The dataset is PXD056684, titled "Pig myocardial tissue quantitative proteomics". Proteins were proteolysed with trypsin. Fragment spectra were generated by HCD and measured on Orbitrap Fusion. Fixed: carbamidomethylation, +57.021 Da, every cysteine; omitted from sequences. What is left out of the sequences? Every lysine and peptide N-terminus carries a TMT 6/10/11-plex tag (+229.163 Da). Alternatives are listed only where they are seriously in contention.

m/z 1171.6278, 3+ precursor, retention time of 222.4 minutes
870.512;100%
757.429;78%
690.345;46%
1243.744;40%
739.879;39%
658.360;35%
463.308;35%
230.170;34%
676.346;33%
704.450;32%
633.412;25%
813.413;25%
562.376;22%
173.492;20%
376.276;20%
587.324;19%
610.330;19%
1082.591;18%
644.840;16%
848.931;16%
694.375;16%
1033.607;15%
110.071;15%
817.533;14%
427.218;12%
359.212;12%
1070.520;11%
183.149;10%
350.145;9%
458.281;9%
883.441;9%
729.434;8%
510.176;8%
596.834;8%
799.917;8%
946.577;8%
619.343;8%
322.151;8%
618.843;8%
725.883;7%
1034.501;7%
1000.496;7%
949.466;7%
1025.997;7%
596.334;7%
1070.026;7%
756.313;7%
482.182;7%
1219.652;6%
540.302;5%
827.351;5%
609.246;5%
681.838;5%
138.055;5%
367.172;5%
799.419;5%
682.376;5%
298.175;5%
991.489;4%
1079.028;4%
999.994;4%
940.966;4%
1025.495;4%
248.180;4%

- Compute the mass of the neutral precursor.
  3511.862 Da, found by subtracting 1.00728 from the m/z and multiplying the difference by 3.

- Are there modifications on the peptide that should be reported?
  No, none.

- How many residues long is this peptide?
  The peptide is 29 residues long.

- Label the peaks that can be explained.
  376.276: y1 +K, 463.308: y2 +S, 562.376: y3 +V, 633.412: y4 +A, 704.450: y5 +A, 817.533: y6 +I, 946.577: y7 +E, 1033.607: y8 +S, 1243.744: y10 +PI, 359.212: b1 +E, 458.281: b2 +V, 587.324: b3 +E, 658.360: b4 +A, 757.429: b5 +V, 870.512: b6 +I, 1082.591: b8 +PD, 1219.652: b9 +H, 610.330: b9^2, 690.345: b10^2 +C, 739.879: b11^2 +V, 813.413: b12^2 +F, 848.931: b13^2 +A, 949.466: b15^2 +SN, 999.994: b16^2 +T, 1079.028: b18^2 +SA, 883.441: b14-H2O^2, 1034.501: b17-H2O^2, 1070.026: b18-H2O^2, 1070.520: b18-NH3^2, 729.434: a5, 298.175: internal-PIS, 350.145: internal-PDH, 427.218: internal-PISE, 510.176: internal-PDHC, 540.302: internal-PISEI, 609.246: internal-PDHCV, 756.313: internal-PDHCVF, 110.071: Imm-H, 230.170: intact tag, 1000.496: b16^2 iso1

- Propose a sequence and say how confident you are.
  EVEAVIPDHCVFASNTSALPISEIAAVSK (high)

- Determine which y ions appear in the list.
  y1, y2, y3, y4, y5, y6, y7, y8 and y10.

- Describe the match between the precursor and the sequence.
  Theory gives m/z 1171.6285; the error is then -0.6 ppm.

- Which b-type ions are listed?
  b1, b2, b3, b4, b5, b6, b8, b9, b10, b11, b12, b13, b15, b16 and b18.